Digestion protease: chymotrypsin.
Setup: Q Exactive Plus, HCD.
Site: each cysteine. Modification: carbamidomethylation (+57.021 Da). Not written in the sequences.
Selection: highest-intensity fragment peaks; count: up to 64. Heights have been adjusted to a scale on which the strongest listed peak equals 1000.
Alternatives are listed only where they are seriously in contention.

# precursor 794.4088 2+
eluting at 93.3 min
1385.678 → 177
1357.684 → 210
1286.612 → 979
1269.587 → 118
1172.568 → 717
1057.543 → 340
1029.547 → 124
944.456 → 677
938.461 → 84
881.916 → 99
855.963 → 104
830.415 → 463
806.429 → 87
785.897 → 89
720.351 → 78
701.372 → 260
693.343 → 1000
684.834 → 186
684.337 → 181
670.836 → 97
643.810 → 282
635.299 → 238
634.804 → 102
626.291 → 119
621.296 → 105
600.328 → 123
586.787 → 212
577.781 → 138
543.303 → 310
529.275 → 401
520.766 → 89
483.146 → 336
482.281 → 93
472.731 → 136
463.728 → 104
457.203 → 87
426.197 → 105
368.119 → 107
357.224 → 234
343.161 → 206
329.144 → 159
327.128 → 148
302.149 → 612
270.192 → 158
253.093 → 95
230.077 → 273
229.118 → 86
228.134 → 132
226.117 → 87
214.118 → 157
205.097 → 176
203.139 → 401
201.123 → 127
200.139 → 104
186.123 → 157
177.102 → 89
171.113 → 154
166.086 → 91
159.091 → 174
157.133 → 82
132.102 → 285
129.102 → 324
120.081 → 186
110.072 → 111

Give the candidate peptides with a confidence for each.
RLSWGTENLDNVAL (almost certain)

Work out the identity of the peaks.
693.343 b12^2+; 1286.612 b11; 1172.568 b10; 944.456 b8; 830.415 b7; 529.275 b9^2+; 203.139 y2; 1057.543 b9; 543.303 b4; 132.102 y1; 643.810 b11^2+; 230.077 int. DN; 701.372 b6; 635.299 b11-NH3^2+; 357.224 b3; 586.787 b10^2+; 1357.684 a12; 343.161 int. NLD; 684.834 b12-NH3^2+; 1385.678 b12; 159.091 W immonium; 329.144 int. DNV; 270.192 b2; 214.118 int. NV; 186.123 int. NV-CO; 171.113 int. VA; 577.781 b10-H2O^2+; 472.731 b8^2+; 228.134 int. NL; 201.123 int. LS; 1029.547 a9; 600.328 b5; 1269.587 b11-NH3; 463.728 b8-H2O^2+; 200.139 int. NL-CO; 634.804 b11-H2O^2+; 785.897 prec-NH3^2+; 520.766 b9-NH3^2+; 457.203 int. NLDN; 229.118 int. LD; 720.351 b13-NH3^2+

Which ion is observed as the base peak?
m/z 693.343, ion b12^2+, the first 12 residues (RLSWGTENLDNV), charge 2+.